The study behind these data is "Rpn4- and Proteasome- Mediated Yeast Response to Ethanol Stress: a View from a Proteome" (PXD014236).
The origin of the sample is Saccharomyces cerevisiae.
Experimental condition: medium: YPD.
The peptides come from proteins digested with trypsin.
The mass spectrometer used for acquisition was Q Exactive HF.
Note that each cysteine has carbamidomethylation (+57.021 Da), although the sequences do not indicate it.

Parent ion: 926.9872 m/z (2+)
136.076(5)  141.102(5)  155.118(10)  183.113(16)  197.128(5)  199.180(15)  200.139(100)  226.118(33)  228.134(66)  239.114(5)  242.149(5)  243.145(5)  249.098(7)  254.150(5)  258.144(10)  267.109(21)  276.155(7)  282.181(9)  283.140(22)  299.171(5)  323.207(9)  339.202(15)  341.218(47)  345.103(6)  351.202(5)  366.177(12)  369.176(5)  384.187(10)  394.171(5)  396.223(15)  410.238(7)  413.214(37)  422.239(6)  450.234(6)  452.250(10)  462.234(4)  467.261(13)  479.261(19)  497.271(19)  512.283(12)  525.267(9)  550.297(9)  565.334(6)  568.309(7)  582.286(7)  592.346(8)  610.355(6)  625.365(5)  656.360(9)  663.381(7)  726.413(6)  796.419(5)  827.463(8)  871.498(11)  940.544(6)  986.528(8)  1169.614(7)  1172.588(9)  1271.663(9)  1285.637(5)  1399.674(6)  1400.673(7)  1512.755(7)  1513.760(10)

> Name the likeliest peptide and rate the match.
NLILDDGGDLTTLVHEK
Match confidence: 0.99

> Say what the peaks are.
200.14 [a2], 228.13 [b2], 239.11 [internal HE-CO], 249.10 [internal HE-H2O], 258.14 [y2-H2O], 267.11 [internal HE], 276.16 [y2], 323.21 [b3-H2O], 341.22 [b3], 345.10 [internal DDGG], 366.18 [internal VHE], 413.21 [y3], 479.26 [internal LVHE], 512.28 [y4], 625.37 [y5], 726.41 [y6], 827.46 [y7], 940.54 [y8], 1169.61 [y11], 1399.67 [y13], 1400.67 [y13+i], 1512.76 [y14], 1513.76 [y14+i]

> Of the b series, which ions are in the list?
b2 and b3.